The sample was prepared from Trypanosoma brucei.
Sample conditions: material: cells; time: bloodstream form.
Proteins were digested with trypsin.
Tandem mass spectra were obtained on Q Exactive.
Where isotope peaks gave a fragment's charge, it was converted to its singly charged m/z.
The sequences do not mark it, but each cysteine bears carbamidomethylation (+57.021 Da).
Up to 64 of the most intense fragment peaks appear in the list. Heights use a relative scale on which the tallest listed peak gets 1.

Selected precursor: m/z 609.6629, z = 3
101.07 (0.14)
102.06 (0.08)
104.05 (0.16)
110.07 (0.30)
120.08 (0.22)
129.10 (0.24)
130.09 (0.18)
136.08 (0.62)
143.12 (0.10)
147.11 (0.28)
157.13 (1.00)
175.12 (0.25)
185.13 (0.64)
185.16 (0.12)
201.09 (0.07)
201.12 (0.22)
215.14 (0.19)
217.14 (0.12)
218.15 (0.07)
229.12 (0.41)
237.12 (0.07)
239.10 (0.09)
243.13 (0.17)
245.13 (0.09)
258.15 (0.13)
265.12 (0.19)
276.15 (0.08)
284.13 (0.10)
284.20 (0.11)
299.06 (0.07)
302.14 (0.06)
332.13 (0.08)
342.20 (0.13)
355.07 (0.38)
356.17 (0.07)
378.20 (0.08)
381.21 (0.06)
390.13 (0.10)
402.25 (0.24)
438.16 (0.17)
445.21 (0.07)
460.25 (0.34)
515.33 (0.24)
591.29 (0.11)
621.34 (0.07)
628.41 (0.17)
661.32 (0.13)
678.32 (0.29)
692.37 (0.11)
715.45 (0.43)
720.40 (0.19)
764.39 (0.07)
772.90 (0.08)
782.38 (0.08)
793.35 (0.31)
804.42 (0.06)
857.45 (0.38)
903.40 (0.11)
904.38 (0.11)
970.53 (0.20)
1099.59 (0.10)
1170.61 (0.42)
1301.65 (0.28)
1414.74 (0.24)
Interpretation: ALVELMAEIHSLMLEK 99%
Modified residues: none; Chemical formula: C81H139N19O24S2; Theoretical neutral mass: 1825.9682 Da; Share of listed intensity explained: 42%; Bonds covered: 11 of 15; Protein: Dynein heavy chain, putative (Tb03.27F10.490, Q57WX6); Protein positions: 3086-3101; Protein's organism: Trypanosoma brucei; Measured neutral mass: 1825.967 Da; Order taken from the database: A1-L2, S11-L14
Interpreted peaks:
101.07 (0.14) = unknown
102.06 (0.08) = immonium E
104.05 (0.16) = immonium M
110.07 (0.30) = immonium H
120.08 (0.22) = unknown
129.10 (0.24) = y1-H2O
130.09 (0.18) = y1-NH3
136.08 (0.62) = unknown
143.12 (0.10) = unknown
147.11 (0.28) = y1
157.13 (1.00) = a2
175.12 (0.25) = unknown
185.13 (0.64) = b2
185.16 (0.12) = unknown
201.09 (0.07) = unknown
201.12 (0.22) = unknown
215.14 (0.19) = unknown
217.14 (0.12) = unknown
218.15 (0.07) = unknown
229.12 (0.41) = unknown
237.12 (0.07) = unknown
239.10 (0.09) = unknown
243.13 (0.17) = unknown
245.13 (0.09) = unknown
258.15 (0.13) = y2-H2O
265.12 (0.19) = unknown
276.15 (0.08) = y2
284.13 (0.10) = unknown
284.20 (0.11) = b3
299.06 (0.07) = unknown
302.14 (0.06) = unknown
332.13 (0.08) = internal-MAE
342.20 (0.13) = internal-LVE
355.07 (0.38) = unknown
356.17 (0.07) = unknown
378.20 (0.08) = unknown
381.21 (0.06) = unknown
390.13 (0.10) = unknown
402.25 (0.24) = unknown
438.16 (0.17) = unknown
445.21 (0.07) = internal-ELMA
460.25 (0.34) = unknown
515.33 (0.24) = unknown
591.29 (0.11) = unknown
621.34 (0.07) = unknown
628.41 (0.17) = unknown
661.32 (0.13) = unknown
678.32 (0.29) = unknown
692.37 (0.11) = unknown
715.45 (0.43) = unknown
720.40 (0.19) = y6
764.39 (0.07) = unknown
772.90 (0.08) = unknown
782.38 (0.08) = unknown
793.35 (0.31) = unknown
804.42 (0.06) = unknown
857.45 (0.38) = b8
903.40 (0.11) = unknown
904.38 (0.11) = unknown
970.53 (0.20) = b9
1099.59 (0.10) = y9
1170.61 (0.42) = y10
1301.65 (0.28) = y11
1414.74 (0.24) = y12